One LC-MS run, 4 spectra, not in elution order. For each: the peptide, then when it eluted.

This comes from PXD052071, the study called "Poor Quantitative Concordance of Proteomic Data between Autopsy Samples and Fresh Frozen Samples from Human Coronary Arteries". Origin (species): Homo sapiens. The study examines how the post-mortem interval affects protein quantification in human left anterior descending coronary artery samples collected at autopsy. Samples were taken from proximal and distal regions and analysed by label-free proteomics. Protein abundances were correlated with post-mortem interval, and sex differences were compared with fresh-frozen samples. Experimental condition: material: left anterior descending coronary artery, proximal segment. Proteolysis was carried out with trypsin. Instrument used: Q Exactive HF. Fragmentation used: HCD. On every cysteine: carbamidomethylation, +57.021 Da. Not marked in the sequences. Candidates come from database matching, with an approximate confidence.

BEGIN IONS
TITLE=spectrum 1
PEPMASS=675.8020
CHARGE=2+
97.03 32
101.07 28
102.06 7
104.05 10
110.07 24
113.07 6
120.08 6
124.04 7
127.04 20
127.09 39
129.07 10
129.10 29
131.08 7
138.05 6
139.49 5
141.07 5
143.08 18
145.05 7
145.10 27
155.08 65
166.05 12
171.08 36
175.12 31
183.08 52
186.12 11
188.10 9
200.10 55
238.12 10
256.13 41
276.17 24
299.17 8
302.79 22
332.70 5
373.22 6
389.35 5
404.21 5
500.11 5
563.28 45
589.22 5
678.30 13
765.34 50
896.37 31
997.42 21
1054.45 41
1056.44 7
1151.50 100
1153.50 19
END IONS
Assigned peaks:
* 1151.50 = y11
* 155.08 = PG internal
* 200.10 = b2
* 183.08 = b2-17
* 765.34 = y7
* 563.28 = y5
* 256.13 = PGT internal
* 1054.45 = y10
* 127.09 = PG-28 internal
* 896.37 = y8
* 175.12 = y1
* 101.07 = immonium Q
* 276.17 = y2
* 997.42 = y9
* 678.30 = y6
* 238.12 = PGT-18 internal
* 104.05 = immonium M
* 102.06 = immonium E
* 589.22 = PGTMSN[+0.9840] internal
Candidate: AQPGTMSN[+0.9840]GTETR
ID confidence: 0.99
Runners-up: none in contention
Eluted at 19.2 min

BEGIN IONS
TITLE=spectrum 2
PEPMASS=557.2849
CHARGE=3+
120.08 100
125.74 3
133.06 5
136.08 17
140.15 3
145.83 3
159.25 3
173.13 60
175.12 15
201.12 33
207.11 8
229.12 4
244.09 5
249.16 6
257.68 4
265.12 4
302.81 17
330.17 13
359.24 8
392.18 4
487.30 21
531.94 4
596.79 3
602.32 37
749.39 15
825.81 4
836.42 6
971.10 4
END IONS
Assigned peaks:
* 120.08 = immonium F
* 173.13 = a2
* 602.32 = y5
* 201.12 = b2
* 487.30 = y4
* 136.08 = immonium Y
* 749.39 = y6
* 175.12 = y1
* 330.17 = b3
* 359.24 = y3
* 836.42 = y7
* 244.09 = N[+0.9840]Q internal
* 229.12 = LD internal
* 392.18 = YLD internal
Candidate: SLEYLDLSFN[+0.9840]QIAR
ID confidence: 0.98
Runners-up: none in contention
Eluted at 70.2 min

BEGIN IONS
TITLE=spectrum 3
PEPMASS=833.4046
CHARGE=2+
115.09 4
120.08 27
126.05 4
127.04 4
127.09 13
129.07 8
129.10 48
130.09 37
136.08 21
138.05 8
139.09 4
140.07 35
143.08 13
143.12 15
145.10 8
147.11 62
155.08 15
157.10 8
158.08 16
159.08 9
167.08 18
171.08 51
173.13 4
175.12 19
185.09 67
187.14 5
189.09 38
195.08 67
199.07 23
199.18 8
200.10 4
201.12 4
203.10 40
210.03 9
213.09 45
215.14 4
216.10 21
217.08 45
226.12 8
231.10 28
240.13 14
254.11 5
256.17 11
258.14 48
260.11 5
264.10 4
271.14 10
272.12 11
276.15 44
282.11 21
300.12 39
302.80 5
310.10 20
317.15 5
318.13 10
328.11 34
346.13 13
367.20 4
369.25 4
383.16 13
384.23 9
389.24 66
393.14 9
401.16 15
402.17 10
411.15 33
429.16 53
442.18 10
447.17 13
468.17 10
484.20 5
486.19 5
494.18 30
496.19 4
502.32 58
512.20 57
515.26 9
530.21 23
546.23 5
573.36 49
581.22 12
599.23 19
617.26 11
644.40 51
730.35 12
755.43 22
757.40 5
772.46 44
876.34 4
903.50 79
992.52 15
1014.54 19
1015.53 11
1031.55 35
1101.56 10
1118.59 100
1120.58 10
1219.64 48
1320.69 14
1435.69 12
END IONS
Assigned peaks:
* 1118.59 = y10
* 903.50 = y8
* 389.24 = y3
* 147.11 = y1
* 502.32 = y4
* 429.16 = b4-18
* 644.40 = y6
* 171.08 = TS-18 internal
* 573.36 = y5
* 1219.64 = y11
* 258.14 = y2-18
* 129.10 = y1-18
* 217.08 = TN[+0.9840] internal
* 213.09 = b2-18
* 772.46 = y7
* 276.15 = y2
* 203.10 = a2
* 189.09 = TS internal
* 130.09 = y1-17
* 1031.55 = y9
* 328.11 = b3-18
* 231.10 = b2
* 199.07 = TN[+0.9840]-18 internal
* 530.21 = b5-18
* 755.43 = y7-17
* 216.10 = SQ internal
* 1320.69 = y12
* 346.13 = b3
* 143.08 = AA internal
* 447.17 = b4
* 256.17 = AAL internal
* 1101.56 = y10-17
* 271.14 = QAA internal
* 318.13 = a3
* 384.23 = QAAL internal
* 260.11 = QM internal
* 317.15 = TSQ internal
* 200.10 = QA internal
* 876.34 = b8-18
* 369.25 = AALL internal
* 115.09 = AA-28 internal
Candidate: ETN[+0.9840]TTSQMQAALLEK
ID confidence: 0.99
Runners-up: none in contention
Eluted at 51.9 min

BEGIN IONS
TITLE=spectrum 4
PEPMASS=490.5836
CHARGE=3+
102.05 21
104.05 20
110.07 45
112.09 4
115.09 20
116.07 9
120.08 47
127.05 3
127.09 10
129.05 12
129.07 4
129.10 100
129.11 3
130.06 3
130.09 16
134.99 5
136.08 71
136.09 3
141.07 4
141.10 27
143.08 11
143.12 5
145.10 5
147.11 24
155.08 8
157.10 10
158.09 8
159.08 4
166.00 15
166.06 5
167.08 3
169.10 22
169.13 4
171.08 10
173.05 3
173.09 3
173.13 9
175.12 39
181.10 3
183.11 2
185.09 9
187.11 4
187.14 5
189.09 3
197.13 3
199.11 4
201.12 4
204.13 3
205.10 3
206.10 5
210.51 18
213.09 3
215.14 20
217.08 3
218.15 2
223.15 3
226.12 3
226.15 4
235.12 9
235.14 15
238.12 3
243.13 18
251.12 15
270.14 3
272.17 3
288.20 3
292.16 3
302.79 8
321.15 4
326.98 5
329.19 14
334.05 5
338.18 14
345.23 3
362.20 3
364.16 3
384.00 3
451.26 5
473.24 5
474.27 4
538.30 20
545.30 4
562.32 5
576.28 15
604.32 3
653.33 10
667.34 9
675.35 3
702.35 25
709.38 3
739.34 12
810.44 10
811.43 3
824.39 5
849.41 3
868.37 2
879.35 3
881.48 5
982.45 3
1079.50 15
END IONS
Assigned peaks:
* 136.08 = immonium Y
* 175.12 = y1
* 538.30 = y4
* 235.14 = a2
* 1079.50 = y10
* 338.18 = y2
* 653.33 = y5
* 158.09 = y1-17
* 824.39 = y7
* 451.26 = y3
* 112.09 = immonium R-17
* 321.15 = y2-17
* 982.45 = y9
* 129.11 = immonium R
* 604.32 = y11(2+)
Candidate: VYKPSAGNN[+0.9840]SLYR
ID confidence: 0.95
Runners-up: none in contention
Eluted at 29.2 min